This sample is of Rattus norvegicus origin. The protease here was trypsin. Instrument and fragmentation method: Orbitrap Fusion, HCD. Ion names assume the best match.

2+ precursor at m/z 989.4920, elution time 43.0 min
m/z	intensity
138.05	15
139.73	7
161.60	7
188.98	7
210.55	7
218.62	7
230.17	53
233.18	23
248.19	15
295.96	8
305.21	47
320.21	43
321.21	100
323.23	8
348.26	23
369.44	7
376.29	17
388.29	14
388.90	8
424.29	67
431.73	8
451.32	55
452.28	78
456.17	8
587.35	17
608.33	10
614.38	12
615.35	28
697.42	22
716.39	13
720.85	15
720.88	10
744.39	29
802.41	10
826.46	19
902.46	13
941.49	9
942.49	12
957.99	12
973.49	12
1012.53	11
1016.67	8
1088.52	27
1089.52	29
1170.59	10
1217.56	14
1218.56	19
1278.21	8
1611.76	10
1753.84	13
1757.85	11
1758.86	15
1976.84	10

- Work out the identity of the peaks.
  305.21 whole tag, 424.29 a1, 451.32 y1, 452.28 b1, 587.35 a2, 614.38 y2, 615.35 b2, 697.42 y3-CH4SO, 716.39 a3, 744.39 b3, 826.46 y4-CH4SO, 902.46 b5, 941.49 y5-CH4SO, 973.49 b6, 1012.53 y6-CH4SO, 1088.52 b7, 1089.52 b7+i, 1170.59 y8-CH4SO, 1217.56 b8, 1218.56 b8+i

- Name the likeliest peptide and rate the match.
  (tmtpro)-FYEGTADEM(ox)YK(tmtpro)
Confidence: 0.99

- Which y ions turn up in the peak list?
  y1 and y2.

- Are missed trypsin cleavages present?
  It has none.

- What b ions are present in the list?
  b1, b2, b3, b5, b6, b7 and b8.

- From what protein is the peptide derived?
  Hydroxyacylglutathione hydrolase, mitochondrial (Hagh, O35952), residues 193 to 203.